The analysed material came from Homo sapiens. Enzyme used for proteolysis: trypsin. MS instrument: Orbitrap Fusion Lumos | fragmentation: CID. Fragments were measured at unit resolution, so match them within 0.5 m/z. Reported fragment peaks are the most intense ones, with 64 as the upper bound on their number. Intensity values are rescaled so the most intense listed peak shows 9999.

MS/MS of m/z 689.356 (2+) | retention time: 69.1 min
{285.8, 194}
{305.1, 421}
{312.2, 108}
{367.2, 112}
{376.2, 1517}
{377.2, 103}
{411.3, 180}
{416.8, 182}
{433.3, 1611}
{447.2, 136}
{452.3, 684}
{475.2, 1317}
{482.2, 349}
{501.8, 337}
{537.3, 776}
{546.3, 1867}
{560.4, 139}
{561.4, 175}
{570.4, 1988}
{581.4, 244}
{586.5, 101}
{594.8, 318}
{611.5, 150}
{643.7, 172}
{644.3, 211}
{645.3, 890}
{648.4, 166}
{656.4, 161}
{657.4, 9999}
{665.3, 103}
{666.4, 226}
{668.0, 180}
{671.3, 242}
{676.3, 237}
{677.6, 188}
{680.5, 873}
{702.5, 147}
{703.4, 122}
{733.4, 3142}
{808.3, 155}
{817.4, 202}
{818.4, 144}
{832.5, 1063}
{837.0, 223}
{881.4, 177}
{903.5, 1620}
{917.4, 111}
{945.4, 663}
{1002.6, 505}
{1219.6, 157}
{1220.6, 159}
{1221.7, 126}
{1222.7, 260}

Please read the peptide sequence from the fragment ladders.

Precursor m/z 689.356 at 2+ works out to 1376.697 Da neutral mass.

y series, C-terminal end first, starting from the mass of water plus a proton (19.018):
y2 433.3: +414.3 = a gap that fits G + K(+229.16) (order open)
y3 570.4: +137.1 = H
y4 733.4: +163.0 = Y
y5 832.5: +99.1 = V
y6 903.5: +71.0 = A
Going from the last y ion to the whole peptide (MH+): 474.2 = an unresolved gap

b series, N-terminal residue first, counted from a proton (1.007):
b 305.1: +304.1 = an unresolved gap
b 376.2: +71.1 = A
b 475.2: +99.0 = V
b 546.3: +71.1 = A
b 645.3: +99.0 = V
b 808.3: +163.0 = Y
b 945.4: +137.1 = H
The whole peptide (MH+ - H2O) lies 414.3 above the last b ion, matching a gap that fits G + K(+229.16) (order open)

Together the steps give <304.1>AVAVYH<414.3>, with each open stretch written as its mass.

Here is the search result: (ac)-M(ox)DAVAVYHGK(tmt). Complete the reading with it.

304.1 = (ac)-M(ox)D (calculated 304.073)
414.3 = GK(tmt) (calculated 414.279)
Calculated mass 1376.696 Da; observed 1376.697 Da.

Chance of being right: 0.99
Assigned peaks:
y2: 433.3
y3: 570.4
y4: 733.4
y5: 832.5
y6: 903.5
y6^2: 452.3
y8^2: 537.3
y9^2: 594.8
b2: 305.1
b3: 376.2
b4: 475.2
b5: 546.3
b6: 645.3
b7: 808.3
b8: 945.4
parent-H2O^2: 680.5
b3 13C: 377.2